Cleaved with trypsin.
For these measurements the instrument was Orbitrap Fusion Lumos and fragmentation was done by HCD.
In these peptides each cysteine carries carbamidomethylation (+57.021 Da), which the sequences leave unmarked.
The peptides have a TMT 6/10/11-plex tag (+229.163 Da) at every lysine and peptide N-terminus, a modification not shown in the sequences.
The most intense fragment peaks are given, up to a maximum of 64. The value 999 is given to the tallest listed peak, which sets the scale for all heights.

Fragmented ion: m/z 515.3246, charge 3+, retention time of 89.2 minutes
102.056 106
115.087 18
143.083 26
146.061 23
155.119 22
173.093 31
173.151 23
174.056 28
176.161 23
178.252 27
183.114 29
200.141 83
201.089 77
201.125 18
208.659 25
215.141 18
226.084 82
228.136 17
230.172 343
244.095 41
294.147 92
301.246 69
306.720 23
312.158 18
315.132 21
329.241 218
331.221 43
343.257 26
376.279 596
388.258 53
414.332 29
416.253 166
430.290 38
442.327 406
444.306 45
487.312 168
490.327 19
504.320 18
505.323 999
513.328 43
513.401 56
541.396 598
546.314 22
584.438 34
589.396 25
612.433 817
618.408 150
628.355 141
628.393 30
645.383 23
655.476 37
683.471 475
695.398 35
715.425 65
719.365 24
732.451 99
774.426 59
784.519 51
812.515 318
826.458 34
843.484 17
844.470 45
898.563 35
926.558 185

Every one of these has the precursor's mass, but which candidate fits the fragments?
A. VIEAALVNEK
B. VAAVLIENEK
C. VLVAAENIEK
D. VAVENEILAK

Candidate C.

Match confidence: almost certain, 99%
Assignments:
376.279 y1
505.323 y2
618.408 y3
732.451 y4
329.241 b1
442.327 b2
541.396 b3
612.433 b4
683.471 b5
812.515 b6
926.558 b7
487.312 y2-H2O
715.425 y4-NH3
843.484 y5-H2O
844.470 y5-NH3
301.246 a1
414.332 a2
513.401 a3
584.438 a4
655.476 a5
784.519 a6
898.563 a7
115.087 int. AA-CO
143.083 int. AA
173.093 int. AE-CO
200.141 int. NI-CO
201.089 int. AE
226.084 int. EN-H2O
228.136 int. NI
244.095 int. EN
315.132 int. AEN
102.056 Imm-E
230.172 intact tag